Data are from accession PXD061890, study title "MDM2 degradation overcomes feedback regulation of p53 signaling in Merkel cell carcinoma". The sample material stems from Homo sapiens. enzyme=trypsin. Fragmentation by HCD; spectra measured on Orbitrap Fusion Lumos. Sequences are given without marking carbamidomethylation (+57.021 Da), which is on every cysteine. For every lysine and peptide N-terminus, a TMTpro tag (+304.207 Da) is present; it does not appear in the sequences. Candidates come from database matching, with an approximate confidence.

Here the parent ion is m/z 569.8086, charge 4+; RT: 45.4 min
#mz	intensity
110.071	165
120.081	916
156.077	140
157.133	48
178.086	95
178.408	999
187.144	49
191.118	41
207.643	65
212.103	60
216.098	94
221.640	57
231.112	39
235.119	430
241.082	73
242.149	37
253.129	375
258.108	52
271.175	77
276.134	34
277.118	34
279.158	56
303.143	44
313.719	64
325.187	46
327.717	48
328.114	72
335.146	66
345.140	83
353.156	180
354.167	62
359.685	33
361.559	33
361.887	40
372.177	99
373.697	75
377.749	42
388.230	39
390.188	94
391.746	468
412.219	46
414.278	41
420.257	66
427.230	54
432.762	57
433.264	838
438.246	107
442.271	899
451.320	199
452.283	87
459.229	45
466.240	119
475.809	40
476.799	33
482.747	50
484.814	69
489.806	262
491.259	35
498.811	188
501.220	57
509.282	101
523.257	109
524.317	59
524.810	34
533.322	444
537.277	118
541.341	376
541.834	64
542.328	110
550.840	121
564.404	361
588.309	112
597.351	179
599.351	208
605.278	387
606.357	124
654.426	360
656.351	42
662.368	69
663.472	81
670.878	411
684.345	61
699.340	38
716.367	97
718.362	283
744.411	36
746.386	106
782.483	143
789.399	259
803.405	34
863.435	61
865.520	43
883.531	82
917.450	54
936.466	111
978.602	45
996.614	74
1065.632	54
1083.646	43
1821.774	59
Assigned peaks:
imm(F) 120.08
b1 442.27
b5-18^2+ 433.26
b4^2+ 391.75
b7-18^2+ 533.32
y2-18 235.12
b9^2+ 670.88
y5 605.28
b2 541.34
y2 253.13
b3 654.43
y6 718.36
b6-18^2+ 489.81
y7 789.40
b6^2+ 498.81
int(SQH) 353.16
b8-18^2+ 597.35
imm(H) 110.07
b4 782.48
y1 156.08
b8^2+ 606.36
int(LSQH) 466.24
y8 936.47
b7^2+ 542.33
y3-18 372.18
y3 390.19
int(SQ) 216.10
int(SQE) 345.14
b5 883.53
b2^2+ 271.18
b6 996.61
b9-17^2+ 662.37
int(SQH-18) 335.15
y4-17 501.22
b1^2+ 221.64
b7-18 1065.63
int(QE) 258.11
b3^2+ 327.72
b6-18 978.60
y5^2+ 303.14
b5-18 865.52
b7 1083.65
a1 414.28
int(IQ) 242.15
b10^2+ 744.41
int(EF) 277.12
y6^2+ 359.69
Putative IDs:
#1 HVIQTLSQEFALSQHPH (99%)
Molecular formula: C96[13C]7H159N27[15N]2O29
Monoisotopic mass: 2275.2034 Da
Taxon: Homo sapiens
Peptide ends: one end was not made by the enzyme
Order not fixed by the main ion series: S13-Q14